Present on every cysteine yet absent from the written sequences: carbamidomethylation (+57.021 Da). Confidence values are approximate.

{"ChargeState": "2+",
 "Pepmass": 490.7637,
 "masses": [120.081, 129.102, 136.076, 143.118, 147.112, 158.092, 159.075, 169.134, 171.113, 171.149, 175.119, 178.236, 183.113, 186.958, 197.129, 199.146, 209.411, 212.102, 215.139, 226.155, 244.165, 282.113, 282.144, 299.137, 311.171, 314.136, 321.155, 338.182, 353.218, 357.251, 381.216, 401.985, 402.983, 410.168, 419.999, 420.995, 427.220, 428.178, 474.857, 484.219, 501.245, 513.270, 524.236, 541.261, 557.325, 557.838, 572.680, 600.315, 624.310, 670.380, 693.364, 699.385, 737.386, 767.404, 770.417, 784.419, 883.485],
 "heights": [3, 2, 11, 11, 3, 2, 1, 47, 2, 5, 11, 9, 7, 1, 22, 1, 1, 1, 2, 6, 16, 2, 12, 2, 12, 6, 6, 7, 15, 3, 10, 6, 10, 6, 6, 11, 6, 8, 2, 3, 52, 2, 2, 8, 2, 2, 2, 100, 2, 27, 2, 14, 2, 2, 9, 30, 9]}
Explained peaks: {"y4": 600.315, "y3": 501.245, "a4": 353.218, "y5": 699.385, "b3": 282.144, "VA-CO internal": 143.118, "y1": 175.119, "imm Y": 136.076, "b4": 381.216, "y6": 770.417, "a2": 183.113, "y2": 338.182, "y2-NH3": 321.155, "VV-CO internal": 171.149, "y3-NH3": 484.219, "VA internal": 171.113, "y1-NH3": 158.092, "VV internal": 199.146}
ID: (pyro)-QVAVVYYR
Posterior probability: 99%
Mods: cyclisation to pyroglutamate on the N-terminus | Elemental formula: C47H69N11O12 | Bond coverage: 6 of 7 | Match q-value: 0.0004 | From protein: Glutathione synthetase (LOC113494305, A0A7E5VJC9) | Taxon: Trichoplusia ni | Precursor neutral mass: 979.513 Da

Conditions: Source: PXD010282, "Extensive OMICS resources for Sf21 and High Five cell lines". Organisms in this study: Spodoptera frugiperda and Trichoplusia ni. Recorded for this sample: strain: High Five; material: cells; extract: tryptic peptides, high pH reversed-phase prefractionated; method: MaxQuant Andromeda peak list, HCD FTMS. The proteins underwent trypsin digestion. Note that fragments of known charge are reported as if singly charged.